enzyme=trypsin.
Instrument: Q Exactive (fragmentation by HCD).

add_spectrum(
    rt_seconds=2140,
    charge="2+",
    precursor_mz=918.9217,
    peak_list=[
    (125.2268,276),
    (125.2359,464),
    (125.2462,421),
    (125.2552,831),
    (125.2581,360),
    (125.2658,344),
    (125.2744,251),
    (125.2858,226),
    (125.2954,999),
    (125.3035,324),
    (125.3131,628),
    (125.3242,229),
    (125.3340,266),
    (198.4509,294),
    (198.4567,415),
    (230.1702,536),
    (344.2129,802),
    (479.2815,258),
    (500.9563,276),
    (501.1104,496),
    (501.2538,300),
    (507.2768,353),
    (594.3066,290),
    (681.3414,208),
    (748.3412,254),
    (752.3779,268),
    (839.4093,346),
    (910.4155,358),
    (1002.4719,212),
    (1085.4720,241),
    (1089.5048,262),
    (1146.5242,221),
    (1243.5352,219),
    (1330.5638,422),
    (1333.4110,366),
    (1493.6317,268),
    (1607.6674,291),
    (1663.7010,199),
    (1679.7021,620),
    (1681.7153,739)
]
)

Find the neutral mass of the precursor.
By the relation M = (m/z − 1.00728) × 2, M is 1835.829 Da.

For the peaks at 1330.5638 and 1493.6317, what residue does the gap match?
They sit 163.0679 apart, and that matches tyrosine (Y) (residue mass 163.0633).

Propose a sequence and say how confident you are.
[+229.1629]-NYSSASYSGPSMGGSR
Assignment confidence: confident, 99%

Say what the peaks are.
230.1702 (cleaved tag); 344.2129 (b1+); 479.2815 (a2+); 507.2768 (b2+); 594.3066 (b3+); 681.3414 (b4+); 748.3412 (y8+); 752.3779 (b5+); 839.4093 (b6+); 910.4155 (p-NH3++); 1002.4719 (b7+); 1085.4720 (y11+); 1089.5048 (b8+); 1146.5242 (b9+); 1243.5352 (y13+); 1330.5638 (y14+); 1493.6317 (y15+)

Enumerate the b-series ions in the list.
b1, b2, b3, b4, b5, b6, b7, b8 and b9.

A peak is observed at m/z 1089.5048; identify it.
m/z 1089.5048 represents b8+, namely the first 8 residues (NYSSASYS), charge 1+.

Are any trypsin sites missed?
None were missed.